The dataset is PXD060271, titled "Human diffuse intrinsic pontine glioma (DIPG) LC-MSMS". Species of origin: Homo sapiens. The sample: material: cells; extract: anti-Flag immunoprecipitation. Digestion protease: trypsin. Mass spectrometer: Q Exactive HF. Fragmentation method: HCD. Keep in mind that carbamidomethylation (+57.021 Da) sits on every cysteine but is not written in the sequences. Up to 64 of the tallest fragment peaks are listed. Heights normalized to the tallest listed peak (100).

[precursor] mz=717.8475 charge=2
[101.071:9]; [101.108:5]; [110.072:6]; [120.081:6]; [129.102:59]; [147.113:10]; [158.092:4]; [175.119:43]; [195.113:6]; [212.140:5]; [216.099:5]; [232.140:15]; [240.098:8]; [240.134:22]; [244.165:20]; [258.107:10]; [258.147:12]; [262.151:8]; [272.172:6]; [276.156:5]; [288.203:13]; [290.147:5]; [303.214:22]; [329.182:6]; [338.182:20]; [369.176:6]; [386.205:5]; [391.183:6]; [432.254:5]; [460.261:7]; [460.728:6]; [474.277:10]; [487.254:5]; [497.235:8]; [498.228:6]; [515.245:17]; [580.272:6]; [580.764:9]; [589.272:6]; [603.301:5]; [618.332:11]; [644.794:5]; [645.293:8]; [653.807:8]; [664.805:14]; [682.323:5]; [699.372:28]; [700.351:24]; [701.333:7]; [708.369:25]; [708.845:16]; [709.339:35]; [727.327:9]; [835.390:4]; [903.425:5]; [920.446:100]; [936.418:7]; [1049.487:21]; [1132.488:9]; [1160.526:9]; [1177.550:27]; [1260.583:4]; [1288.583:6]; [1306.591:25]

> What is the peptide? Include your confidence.
KEQEPDFEEKR 99%

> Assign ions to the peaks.
imm Q 101.071
a1 101.108
imm F 120.081
y1-NH3 158.092
y1 175.119
internal-EQ-H2O 240.098
b2-H2O 240.134
internal-EQ 258.107
b2 258.147
y2 303.214
b3-NH3 369.176
b3 386.205
y3 432.254
y7 2+ 460.728
a4 487.254
b4-H2O 497.235
b4-NH3 498.228
b4 515.245
y9-H2O 2+ 580.272
y9-NH3 2+ 580.764
y9 2+ 589.272
y10-H2O 2+ 644.794
y10-NH3 2+ 645.293
y10 2+ 653.807
y5 708.369
precursor-H2O 2+ 708.845
precursor-NH3 2+ 709.339
b6 727.327
y7-NH3 903.425
y7 920.446
y8 1049.487
b9 1132.488
y9-NH3 1160.526
y9 1177.550
b10 1260.583
y10-H2O 1288.583
y10 1306.591

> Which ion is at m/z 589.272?
m/z: 589.272 | Ion: y9 2+ | Description: the last 9 residues (QEPDFEEKR), charge 2+

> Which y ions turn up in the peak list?
y1, y2, y3, y5, y7, y8, y9 and y10.